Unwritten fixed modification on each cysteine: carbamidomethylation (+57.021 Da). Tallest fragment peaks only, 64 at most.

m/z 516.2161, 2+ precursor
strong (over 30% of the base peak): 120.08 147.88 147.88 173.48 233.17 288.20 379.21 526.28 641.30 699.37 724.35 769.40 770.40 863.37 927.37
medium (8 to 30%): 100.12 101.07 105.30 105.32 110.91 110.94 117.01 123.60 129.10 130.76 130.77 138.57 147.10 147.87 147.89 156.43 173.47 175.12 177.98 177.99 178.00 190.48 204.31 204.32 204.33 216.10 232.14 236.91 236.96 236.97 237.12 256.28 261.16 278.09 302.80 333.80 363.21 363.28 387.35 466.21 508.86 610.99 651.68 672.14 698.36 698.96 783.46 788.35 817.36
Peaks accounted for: 175.12: y1, 232.14: y2, 379.21: y3, 526.28: y4, 641.30: y5, 788.35: y6, 724.35: y6-CH4SO, 216.10: a2, 120.08: immonium F
Sequence: NEM(+15.99)DFFGR, 99%
Chemical formula: C44H62N12O15S; Theoretical neutral mass: 1030.4178 Da; Explained intensity: 24%; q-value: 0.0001; Protein match: Cytochrome d ubiquinol oxidase, subunit I (cydA, Q726A2); Protein's organism: Nitratidesulfovibrio vulgaris; Observed mass: 1030.418 Da; Stretches of unproven order: N1-E2

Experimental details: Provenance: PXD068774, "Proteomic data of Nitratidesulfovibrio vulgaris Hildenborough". Organism: Nitratidesulfovibrio vulgaris str. Hildenborough. Recorded for this sample: strain: Hildenborough DSM 644; material: whole cell pellet; treatment: no sulfamethoxazole; dose: 0 µM; medium: hydrogen, acetate, sulfate; time: day 31, late stationary phase; extract: tryptic digest of crude extract. Digestion: trypsin. Precursors were fragmented using HCD; instrument: Orbitrap Fusion.